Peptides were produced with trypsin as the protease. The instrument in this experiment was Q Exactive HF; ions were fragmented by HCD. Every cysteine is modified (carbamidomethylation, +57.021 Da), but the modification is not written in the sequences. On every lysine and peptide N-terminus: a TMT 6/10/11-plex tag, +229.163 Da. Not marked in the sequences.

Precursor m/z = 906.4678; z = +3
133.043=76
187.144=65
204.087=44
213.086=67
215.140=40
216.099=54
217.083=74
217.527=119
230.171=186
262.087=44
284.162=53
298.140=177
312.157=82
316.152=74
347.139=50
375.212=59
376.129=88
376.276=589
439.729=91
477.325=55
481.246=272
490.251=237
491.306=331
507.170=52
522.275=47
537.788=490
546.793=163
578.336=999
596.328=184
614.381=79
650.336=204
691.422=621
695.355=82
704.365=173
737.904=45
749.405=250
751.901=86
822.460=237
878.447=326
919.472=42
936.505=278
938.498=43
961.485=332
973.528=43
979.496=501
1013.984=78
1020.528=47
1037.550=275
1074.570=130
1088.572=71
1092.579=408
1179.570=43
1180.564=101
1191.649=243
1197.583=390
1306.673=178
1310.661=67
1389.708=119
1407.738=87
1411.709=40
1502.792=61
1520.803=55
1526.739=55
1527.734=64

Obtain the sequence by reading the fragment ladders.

Precursor m/z = 906.4678, charge = 3+, neutral mass = 2716.382 Da.

Reading from the C-terminal end, the y series starts at water plus a proton (19.018):
y1 376.276: +357.258 = K(+229.16)
y2 491.306: +115.030 = D
y3 578.336: +87.030 = S
y4 691.422: +113.086 = L/I
y5 822.460: +131.038 = M
y6 936.505: +114.045 = N
y7 1037.550: +101.045 = T
y8 1197.583: +160.033 = C(+57.02)
y9 1310.661: +113.078 = L/I
y10 1411.709: +101.048 = T
y11 1526.739: +115.030 = D
Interval from the last y ion to the full peptide (MH+): 1190.65 = residues left unassigned

b ladder from the N-terminus, baseline proton = 1.007:
b2 522.275: +521.268 = possibly E + Y, after taking off the terminal +229.16
b3 650.336: +128.061 = Q
b4 749.405: +99.069 = V
b5 878.447: +129.042 = E
b6 979.496: +101.049 = T
b7 1092.579: +113.083 = L/I
b8 1191.649: +99.070 = V
b9 1306.673: +115.024 = D
b11 1520.803: +214.130 = possibly L/I + T

Putting the steps together: [gap 521.268]QVETLVDTLCTNMLSDK. This is not a full sequence. Read L as L or I.

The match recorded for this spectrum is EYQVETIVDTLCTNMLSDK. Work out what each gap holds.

Gap 521.268 -> [TMT6plex]-EY (521.269)
Whole peptide: calculated 2716.371 Da, measured 2716.382.

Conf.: 0.99
Marked peaks: 133.043 immonium C(cam), 187.144 TI-CO internal, 215.140 TI internal, 216.099 TN internal, 217.083 DT internal, 230.171 intact tag, 262.087 CT internal, 298.140 VDT-H2O internal, 316.152 VDT internal, 347.139 TNM internal, 376.129 CTN internal, 376.276 y1, 491.306 y2, 507.170 CTNM internal, 522.275 b2, 578.336 y3, 650.336 b3, 691.422 y4, 749.405 b4, 822.460 y5, 878.447 b5, 919.472 y6-NH3, 936.505 y6, 961.485 b6-H2O, 979.496 b6, 1020.528 y7-NH3, 1037.550 y7, 1074.570 b7-H2O, 1092.579 b7, 1179.570 y8-H2O, 1180.564 y8-NH3, 1191.649 b8, 1197.583 y8, 1306.673 b9, 1310.661 y9, 1389.708 b10-H2O, 1411.709 y10, 1502.792 b11-H2O, 1520.803 b11, 1526.739 y11, 1527.734 y11 iso1